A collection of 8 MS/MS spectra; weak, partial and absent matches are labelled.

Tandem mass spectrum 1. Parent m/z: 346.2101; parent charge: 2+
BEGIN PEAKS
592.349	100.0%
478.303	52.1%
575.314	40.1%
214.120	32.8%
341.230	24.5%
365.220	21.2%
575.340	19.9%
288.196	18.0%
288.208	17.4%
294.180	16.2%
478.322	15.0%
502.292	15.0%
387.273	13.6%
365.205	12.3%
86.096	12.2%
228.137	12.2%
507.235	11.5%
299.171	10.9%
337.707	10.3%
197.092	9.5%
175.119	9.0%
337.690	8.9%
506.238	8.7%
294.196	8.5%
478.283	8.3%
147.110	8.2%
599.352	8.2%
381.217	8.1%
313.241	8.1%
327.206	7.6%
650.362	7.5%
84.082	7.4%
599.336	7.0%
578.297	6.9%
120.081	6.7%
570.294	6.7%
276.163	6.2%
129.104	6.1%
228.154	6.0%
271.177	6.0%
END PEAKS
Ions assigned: no ion series assigned
Best hit: no peptide assigned

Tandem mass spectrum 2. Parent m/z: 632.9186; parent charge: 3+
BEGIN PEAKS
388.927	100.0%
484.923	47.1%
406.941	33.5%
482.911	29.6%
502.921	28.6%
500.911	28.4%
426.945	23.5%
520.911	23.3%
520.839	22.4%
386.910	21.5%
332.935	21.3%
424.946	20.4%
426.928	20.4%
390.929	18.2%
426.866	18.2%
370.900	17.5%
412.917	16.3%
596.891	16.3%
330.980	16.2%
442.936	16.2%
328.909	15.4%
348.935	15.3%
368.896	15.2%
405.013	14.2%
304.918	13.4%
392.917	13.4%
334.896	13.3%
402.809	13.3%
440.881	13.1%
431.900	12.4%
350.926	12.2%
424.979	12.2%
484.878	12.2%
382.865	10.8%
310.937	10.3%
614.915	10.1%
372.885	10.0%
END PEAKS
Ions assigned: no ion series assigned
Best hit: unidentified

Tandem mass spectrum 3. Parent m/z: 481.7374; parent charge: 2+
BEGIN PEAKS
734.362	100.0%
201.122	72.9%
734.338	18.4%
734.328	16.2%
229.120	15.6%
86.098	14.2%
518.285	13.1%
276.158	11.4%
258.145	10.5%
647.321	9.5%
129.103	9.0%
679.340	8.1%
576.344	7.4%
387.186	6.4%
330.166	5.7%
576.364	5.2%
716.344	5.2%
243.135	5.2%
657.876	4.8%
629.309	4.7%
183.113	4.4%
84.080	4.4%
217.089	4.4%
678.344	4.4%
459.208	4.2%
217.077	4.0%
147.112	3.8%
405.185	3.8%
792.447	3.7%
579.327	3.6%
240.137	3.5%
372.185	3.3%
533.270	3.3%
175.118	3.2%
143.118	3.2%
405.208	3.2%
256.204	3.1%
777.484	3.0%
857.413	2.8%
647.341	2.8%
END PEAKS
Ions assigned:
y6: 734.362
a2: 201.122
b2: 229.120
L/I immonium: 86.098
y4: 518.285
y2: 276.158
y2-18: 258.145
y1-18: 129.103
y3-18: 387.186
internal LSE: 330.166
y6-18: 716.344
internal EL: 243.135
internal SELE: 459.208
y1: 147.112
Best hit: DLSELEEK
Assignment confidence: probable, 90%
Not ruled out: none in contention

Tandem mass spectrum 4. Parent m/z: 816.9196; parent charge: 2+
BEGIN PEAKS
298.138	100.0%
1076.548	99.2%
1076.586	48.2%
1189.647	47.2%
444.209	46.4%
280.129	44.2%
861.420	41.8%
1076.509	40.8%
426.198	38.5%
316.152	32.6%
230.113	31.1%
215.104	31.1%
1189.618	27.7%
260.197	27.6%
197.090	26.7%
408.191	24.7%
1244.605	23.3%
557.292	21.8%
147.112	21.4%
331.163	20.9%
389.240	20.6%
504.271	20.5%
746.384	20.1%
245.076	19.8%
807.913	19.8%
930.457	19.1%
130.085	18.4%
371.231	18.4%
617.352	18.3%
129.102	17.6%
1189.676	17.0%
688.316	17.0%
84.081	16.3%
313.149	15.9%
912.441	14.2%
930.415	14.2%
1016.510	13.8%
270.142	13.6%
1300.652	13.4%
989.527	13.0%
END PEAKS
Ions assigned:
b3-18: 298.138
y11: 1076.548
b4: 444.209
b4-18: 426.198
b3: 316.152
y12: 1189.618
b5: 557.292
precursor-18(2+): 807.913
y10-17: 930.457
b13: 1300.652
Best hit: SLDQIETVNGGSVASR
Assignment confidence: possible, 40%
Not ruled out: none in contention

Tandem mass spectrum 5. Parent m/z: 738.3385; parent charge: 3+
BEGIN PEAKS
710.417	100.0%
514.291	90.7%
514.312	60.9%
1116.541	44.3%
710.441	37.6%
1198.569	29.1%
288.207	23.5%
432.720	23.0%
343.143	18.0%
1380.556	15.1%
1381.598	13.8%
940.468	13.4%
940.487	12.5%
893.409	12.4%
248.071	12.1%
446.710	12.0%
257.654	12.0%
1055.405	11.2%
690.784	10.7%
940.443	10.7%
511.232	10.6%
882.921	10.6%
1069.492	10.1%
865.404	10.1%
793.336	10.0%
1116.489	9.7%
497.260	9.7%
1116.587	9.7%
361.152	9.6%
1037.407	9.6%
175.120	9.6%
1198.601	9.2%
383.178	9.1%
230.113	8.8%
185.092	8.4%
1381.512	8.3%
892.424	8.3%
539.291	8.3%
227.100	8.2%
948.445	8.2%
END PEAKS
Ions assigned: no ion series assigned
Best hit: unknown

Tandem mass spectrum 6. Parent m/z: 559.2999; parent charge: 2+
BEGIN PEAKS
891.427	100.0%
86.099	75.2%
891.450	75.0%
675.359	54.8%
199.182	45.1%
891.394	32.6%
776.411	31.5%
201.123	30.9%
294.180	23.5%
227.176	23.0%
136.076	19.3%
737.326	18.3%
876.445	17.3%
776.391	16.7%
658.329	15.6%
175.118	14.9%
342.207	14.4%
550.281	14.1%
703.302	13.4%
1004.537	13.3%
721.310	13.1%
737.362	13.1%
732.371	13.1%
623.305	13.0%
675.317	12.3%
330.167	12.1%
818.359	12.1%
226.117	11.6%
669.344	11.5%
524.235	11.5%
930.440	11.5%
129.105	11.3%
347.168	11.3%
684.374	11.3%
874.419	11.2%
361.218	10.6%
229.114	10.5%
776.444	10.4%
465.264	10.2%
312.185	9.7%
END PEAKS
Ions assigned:
y7: 891.427
L/I immonium: 86.099
y5: 675.359
a2: 199.182
y6: 776.411
b2: 227.176
y5-17: 658.329
y1: 175.118
b3: 342.207
internal IDT: 330.167
y7-17: 874.419
Best hit: IIDTPQFQR
Assignment confidence: likely, 70%
Not ruled out: none in contention

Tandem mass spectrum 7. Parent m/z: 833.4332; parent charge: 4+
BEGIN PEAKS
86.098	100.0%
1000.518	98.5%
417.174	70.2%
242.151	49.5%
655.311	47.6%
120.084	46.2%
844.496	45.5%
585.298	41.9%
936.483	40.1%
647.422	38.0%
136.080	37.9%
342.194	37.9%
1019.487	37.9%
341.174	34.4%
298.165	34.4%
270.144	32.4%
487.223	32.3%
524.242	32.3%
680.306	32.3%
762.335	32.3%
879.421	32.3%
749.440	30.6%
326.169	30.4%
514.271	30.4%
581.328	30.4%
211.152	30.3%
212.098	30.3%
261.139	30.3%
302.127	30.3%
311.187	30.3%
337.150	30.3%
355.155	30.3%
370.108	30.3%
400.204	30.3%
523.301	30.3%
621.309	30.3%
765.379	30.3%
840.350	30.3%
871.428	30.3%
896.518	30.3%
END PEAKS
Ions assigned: no ion series assigned
Best hit: not identified

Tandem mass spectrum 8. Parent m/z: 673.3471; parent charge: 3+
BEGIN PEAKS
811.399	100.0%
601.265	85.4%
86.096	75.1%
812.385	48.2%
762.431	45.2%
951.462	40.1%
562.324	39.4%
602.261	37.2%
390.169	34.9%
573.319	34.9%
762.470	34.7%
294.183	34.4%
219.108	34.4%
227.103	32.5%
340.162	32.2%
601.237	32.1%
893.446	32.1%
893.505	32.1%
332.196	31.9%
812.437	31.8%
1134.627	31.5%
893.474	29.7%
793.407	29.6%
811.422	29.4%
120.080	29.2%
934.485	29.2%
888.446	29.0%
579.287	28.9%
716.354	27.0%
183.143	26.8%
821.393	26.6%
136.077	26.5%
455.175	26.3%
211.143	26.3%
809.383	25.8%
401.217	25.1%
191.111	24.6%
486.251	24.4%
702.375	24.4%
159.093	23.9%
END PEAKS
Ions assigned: no ion series assigned
Best hit: none found

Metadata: Taxon: Homo sapiens. Shotgun proteome profiling of a human induced pluripotent stem cell line using a long monolithic silica C18 column without prefractionation. Replicate injections were measured to build a protein database; no experimental comparison is designed. Enzyme: trypsin. The data come from TripleTOF 5600.